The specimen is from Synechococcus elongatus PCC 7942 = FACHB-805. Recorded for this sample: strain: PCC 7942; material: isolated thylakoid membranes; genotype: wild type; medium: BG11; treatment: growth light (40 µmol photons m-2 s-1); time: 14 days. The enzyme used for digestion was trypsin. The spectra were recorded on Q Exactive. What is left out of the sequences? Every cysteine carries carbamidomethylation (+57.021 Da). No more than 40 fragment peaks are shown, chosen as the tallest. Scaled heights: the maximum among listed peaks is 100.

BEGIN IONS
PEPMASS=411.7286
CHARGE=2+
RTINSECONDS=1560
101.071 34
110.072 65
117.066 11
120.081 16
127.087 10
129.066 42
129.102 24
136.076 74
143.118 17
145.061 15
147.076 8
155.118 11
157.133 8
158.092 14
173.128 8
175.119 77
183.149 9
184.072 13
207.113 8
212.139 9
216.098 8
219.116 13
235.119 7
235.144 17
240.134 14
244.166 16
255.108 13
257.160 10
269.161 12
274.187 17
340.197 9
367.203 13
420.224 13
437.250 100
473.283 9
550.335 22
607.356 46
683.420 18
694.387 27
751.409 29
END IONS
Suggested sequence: AGSGIYVR
P(correct): 99%
Competing matches: none in contention
Modifications: none
Elemental formula: C36H59N11O11
Calculated mass: 821.4396 Da
Precursor mass error: +3.8 ppm
Share of listed intensity explained: 64%
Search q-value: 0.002
Protein's organism: Synechococcus elongatus
Specificity: one end was not made by the enzyme
Order taken from the database: none
Fragment matches:
mz,ion
101.071,a2
117.066,int. GS-CO
129.066,b2
136.076,Y immonium
145.061,int. GS
158.092,y1-NH3
175.119,y1
216.098,b3
255.108,b4-H2O
257.160,y2-NH3
274.187,y2
367.203,y7-H2O++
420.224,y3-NH3
437.250,y3
550.335,y4
607.356,y5
694.387,y6
751.409,y7